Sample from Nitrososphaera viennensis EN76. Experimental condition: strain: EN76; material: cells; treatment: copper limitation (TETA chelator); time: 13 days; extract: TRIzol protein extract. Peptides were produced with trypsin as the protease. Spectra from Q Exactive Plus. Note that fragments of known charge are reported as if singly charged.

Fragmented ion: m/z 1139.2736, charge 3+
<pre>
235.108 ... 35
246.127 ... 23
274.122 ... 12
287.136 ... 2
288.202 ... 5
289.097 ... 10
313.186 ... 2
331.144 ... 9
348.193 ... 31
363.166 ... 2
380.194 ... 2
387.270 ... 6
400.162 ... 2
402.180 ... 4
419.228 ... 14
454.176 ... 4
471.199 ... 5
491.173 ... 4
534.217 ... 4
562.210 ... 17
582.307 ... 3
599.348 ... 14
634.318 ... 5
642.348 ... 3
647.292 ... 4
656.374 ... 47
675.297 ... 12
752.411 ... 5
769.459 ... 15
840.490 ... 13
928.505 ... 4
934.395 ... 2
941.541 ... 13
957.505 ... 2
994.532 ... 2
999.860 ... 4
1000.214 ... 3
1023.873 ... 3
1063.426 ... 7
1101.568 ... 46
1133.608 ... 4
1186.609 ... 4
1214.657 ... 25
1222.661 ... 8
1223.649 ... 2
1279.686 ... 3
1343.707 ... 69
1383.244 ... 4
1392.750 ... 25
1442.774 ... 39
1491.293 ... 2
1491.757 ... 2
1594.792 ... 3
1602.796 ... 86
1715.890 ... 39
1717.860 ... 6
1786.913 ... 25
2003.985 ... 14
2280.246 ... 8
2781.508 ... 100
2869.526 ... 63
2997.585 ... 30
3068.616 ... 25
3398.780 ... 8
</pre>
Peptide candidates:
  AYLAQSPQLYKEQLTLGLDRVFEIGPYFR: strong
Explained intensity: 24%; Bonds covered: 9 of 28; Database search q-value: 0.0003; Protein: Aspartate--tRNA(Asp) ligase (aspS1, A0A060HLS2); Protein positions: 183-211; Neutral mass: 3414.799 Da; Residues whose order the peaks leave open: A1-Y2, P7-L9, Y10-D19, R20-E23, I24-G25, P26-R29
Annotated peaks:
| m/z | ion |
|---|---|
| 235.11 | b2 |
| 287.14 | internal AQS |
| 313.19 | internal LAQ |
| 348.19 | b3 |
| 419.23 | b4 |
| 582.31 | y4 |
| 634.32 | b6 |
| 642.35 | y10²⁺ |
| 752.41 | y6 |
| 1133.61 | prec-NH3³⁺ |
| 1222.66 | y20²⁺ |
| 1383.24 | y23-NH3²⁺ |
| 1717.86 | b15-NH3 |
| 2869.53 | y24 |
| 2997.59 | y25 |
| 3068.62 | y26 |